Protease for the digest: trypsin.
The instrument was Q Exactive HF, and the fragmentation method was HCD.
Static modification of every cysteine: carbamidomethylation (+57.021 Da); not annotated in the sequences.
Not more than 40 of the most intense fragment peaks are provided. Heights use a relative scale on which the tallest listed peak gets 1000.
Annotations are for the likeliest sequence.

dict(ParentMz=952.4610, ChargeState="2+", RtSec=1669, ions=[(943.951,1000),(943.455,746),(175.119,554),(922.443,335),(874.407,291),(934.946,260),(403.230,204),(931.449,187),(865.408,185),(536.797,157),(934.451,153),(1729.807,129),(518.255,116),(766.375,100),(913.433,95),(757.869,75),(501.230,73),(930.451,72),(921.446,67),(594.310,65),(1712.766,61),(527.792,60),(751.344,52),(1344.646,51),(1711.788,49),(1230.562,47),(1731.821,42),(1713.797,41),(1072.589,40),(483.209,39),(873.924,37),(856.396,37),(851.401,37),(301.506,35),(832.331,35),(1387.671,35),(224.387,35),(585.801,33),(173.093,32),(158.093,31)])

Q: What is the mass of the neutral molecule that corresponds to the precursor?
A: The value is 1902.907 Da, the product of (m/z − 1.00728) and 2.

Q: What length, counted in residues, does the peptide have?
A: Number of residues: 17.

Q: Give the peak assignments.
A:
943.951  precursor-17^2
943.455  precursor-18^2
175.119  y_1
403.230  y_3
865.408  b_16^2
536.797  y_8^2
1729.807  b_16
518.255  y_4
766.375  y_13^2
757.869  y_13-17^2
501.230  b_6
594.310  y_9^2
1712.766  b_16-17
527.792  y_8-18^2
751.344  b_14^2
1711.788  b_16-18
1230.562  b_12
1731.821  y_15
1713.797  y_15-18
1072.589  y_8
856.396  b_16-18^2
832.331  b_9
585.801  y_9-17^2
173.093  b_2
158.093  y_1-17

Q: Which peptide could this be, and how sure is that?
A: TAAEGASEDELRRDVER
Est. probability: 0.99

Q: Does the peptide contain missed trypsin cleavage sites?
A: The enzyme failed to cut after R12 and R13, giving a count of 2.

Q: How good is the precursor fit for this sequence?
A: Compared with the calculated m/z (952.4588), the error amounts to +2.3 ppm.

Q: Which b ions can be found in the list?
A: b2, b6, b9, b12, b14 and b16.

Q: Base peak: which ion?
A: m/z 943.951 is labelled precursor-17^2, which refers to the whole peptide after loss of ammonia.